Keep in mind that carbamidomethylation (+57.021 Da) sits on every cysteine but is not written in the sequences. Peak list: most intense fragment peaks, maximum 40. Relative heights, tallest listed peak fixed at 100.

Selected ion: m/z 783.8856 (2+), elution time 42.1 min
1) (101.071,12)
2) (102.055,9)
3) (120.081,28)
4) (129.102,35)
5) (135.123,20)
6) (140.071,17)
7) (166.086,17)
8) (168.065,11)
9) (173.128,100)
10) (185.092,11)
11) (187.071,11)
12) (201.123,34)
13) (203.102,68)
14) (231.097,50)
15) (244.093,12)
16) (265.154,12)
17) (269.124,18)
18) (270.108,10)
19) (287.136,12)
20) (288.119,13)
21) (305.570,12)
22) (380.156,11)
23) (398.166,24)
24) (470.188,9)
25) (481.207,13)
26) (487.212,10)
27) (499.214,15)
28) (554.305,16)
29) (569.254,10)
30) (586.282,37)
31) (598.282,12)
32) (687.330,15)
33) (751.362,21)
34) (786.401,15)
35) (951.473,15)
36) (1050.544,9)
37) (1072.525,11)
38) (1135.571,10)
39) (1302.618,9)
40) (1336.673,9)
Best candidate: TEGGATVTVKDDQVF
ID confidence: confident
Modified residues: none; Calculated mass: 1565.7573 Da; Matched intensity: 47%; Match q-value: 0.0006; Precursor neutral mass: 1565.757 Da
Assignments: 166.086 -> y1; 265.154 -> y2; 751.362 -> y6; 951.473 -> y8; 1050.544 -> y9; 1336.673 -> y13; 231.097 -> b2; 288.119 -> b3; 1302.618 -> b13; 270.108 -> b3-H2O; 398.166 -> b5-H2O; 499.214 -> b6-H2O; 598.282 -> b7-H2O; 203.102 -> a2; 244.093 -> internal-EGG; 287.136 -> internal-GGAT; 487.212 -> internal-KDDQ; 101.071 -> imm(Q); 102.055 -> imm(E); 120.081 -> imm(F)

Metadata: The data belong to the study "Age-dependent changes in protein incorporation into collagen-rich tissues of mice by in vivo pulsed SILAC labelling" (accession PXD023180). The sample derives from Mus musculus. Sample details: treatment: pulsed SILAC heavy lysine diet. Proteins were subjected to digestion with trypsin. Note that fragmentation was by HCD.